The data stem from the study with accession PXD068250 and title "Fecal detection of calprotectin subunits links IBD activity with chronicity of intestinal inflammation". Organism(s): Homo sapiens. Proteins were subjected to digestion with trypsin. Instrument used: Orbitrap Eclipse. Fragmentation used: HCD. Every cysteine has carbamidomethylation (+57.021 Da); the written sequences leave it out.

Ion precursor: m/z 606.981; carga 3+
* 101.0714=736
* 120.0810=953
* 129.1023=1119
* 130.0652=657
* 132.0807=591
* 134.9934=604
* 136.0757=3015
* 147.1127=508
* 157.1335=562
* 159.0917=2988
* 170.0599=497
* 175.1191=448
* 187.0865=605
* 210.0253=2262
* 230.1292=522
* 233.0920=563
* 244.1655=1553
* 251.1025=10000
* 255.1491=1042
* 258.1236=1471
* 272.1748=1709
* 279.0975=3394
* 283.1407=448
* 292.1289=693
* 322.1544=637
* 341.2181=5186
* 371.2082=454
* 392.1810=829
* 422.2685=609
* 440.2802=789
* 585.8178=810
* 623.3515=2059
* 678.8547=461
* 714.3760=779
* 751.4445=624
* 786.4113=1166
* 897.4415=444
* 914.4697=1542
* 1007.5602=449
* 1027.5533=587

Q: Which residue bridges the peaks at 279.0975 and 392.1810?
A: Spacing 113.0835 -> leucine or isoleucine (L/I), residue mass 113.0841.

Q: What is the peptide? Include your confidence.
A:
1) N[+0.9840]YLAWYQQKPGQPPK (0.98)

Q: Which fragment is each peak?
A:
ion	m/z
y1	147.1127
y2	244.1655
y3	341.2181
y6	623.3515
y7	751.4445
y9	1007.5602
y10(2+)	585.8178
y11(2+)	678.8547
y12(2+)	714.3760
b2	279.0975
b3	392.1810
y1-H2O	129.1023
a2	251.1025
int AW-CO	230.1292
int AW	258.1236
int PGQ	283.1407
int YQ	292.1289
int LAW	371.2082
imm Q	101.0714
imm Y	136.0757
imm W	159.0917

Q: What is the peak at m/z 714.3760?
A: m/z: 714.3760 | Ion: y12(2+) | Description: the last 12 residues (AWYQQKPGQPPK), charge 2+

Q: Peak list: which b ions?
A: b2 and b3.

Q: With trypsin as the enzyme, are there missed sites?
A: Zero missed sites.

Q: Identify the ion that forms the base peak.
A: That's a2 at m/z 251.1025, in other words the first 2 residues (NY), charge 1+, minus CO.